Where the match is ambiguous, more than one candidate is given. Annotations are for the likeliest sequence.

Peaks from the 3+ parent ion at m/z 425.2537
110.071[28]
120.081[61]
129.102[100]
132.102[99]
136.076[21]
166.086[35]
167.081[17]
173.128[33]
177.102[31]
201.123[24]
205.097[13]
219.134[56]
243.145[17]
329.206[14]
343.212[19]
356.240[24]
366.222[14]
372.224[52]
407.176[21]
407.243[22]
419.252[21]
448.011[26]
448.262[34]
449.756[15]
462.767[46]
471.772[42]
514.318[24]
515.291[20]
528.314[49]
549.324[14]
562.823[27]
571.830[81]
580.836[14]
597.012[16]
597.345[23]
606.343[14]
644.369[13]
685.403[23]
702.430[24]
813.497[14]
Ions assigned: 132.102 y(1) | 219.134 y(2) | 356.240 b(3) | 243.145 b(4)^2+ | 685.403 b(6) | 813.497 b(7) | 471.772 b(8)^2+ | 528.314 b(9)^2+ | 571.830 b(10)^2+ | 201.123 y(2)-H2O | 343.212 y(6)-NH3^2+ | 515.291 y(9)-NH3^2+ | 462.767 b(8)-H2O^2+ | 562.823 b(10)-H2O^2+ | 419.252 precursor-H2O^3+
Peptide call: RAKESLKELSL, near certain, 99%
Elemental formula: C55H100N16O18
Explained intensity: 45%
Bond coverage: 7 of 10
Source protein: Ribonuclease inhibitor (RNH1, P13489)
Location: 281-291
Organism: Homo sapiens
Precursor neutral mass: 1272.739 Da
Residues whose order the peaks leave open: R1-K3, S5-L6

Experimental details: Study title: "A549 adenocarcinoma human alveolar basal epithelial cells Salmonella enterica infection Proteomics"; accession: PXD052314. Organisms in this study: Escherichia coli and Homo sapiens. Sample details: strain: A549; material: cells. Sample preparation did not include digestion with a protease. MS2 spectra: HCD, acquired on Orbitrap Exploris 480.